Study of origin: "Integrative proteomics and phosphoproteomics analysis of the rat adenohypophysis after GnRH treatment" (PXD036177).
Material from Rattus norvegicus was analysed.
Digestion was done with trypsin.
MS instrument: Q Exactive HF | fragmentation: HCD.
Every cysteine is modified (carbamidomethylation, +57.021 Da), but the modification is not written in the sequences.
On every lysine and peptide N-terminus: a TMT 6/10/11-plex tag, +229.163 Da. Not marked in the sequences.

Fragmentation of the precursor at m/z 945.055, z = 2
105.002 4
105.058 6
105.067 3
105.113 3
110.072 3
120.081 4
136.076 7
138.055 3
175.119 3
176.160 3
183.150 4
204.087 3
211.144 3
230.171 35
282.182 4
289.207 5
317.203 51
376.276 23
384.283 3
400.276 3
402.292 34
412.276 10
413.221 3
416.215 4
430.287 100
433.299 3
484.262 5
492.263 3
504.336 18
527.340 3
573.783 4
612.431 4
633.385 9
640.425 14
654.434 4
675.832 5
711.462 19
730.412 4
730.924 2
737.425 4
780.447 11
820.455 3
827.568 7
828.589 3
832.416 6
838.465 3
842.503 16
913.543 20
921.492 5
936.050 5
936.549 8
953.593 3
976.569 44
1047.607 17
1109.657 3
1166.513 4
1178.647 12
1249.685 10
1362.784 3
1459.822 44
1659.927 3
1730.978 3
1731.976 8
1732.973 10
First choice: SIPLAMAPVFEQK
Estimated confidence: 0.99
Mods: only the fixed ones | Molecular formula: C82[13C]8H147N17[15N]2O22S | Intensity explained: 80% | Protein: Coatomer subunit gamma-2 (Copg2, D4ABY2) | Order not shown by the fragments: P8-V9
Peak labels:
105.002 4 none
105.058 6 none
105.067 3 none
105.113 3 none
110.072 3 none
120.081 4 imm(F)
136.076 7 none
138.055 3 none
175.119 3 none
176.160 3 none
183.150 4 int IP-CO
204.087 3 none
211.144 3 int IP
230.171 35 tag ion
282.182 4 int PLA
289.207 5 a1+
317.203 51 b1+
376.276 23 y1+
384.283 3 none
400.276 3 none
402.292 34 a2+
412.276 10 b2-H2O+
413.221 3 int PLAM
416.215 4 none
430.287 100 b2+
433.299 3 none
484.262 5 int PLAMA
492.263 3 none
504.336 18 y2+
527.340 3 b3+
573.783 4 none
612.431 4 a4+
633.385 9 y3+
640.425 14 b4+
654.434 4 none
675.832 5 none
711.462 19 b5+
730.412 4 y11++
730.924 2 none
737.425 4 none
780.447 11 y4+
820.455 3 none
827.568 7 none
828.589 3 none
832.416 6 none
838.465 3 none
842.503 16 b6+
913.543 20 b7+
921.492 5 none
936.050 5 prec-H2O++
936.549 8 prec-NH3++
953.593 3 none
976.569 44 y6+
1047.607 17 y7+
1109.657 3 b9+
1166.513 4 none
1178.647 12 y8+
1249.685 10 y9+
1362.784 3 none
1459.822 44 y11+
1659.927 3 none
1730.978 3 none
1731.976 8 none
1732.973 10 none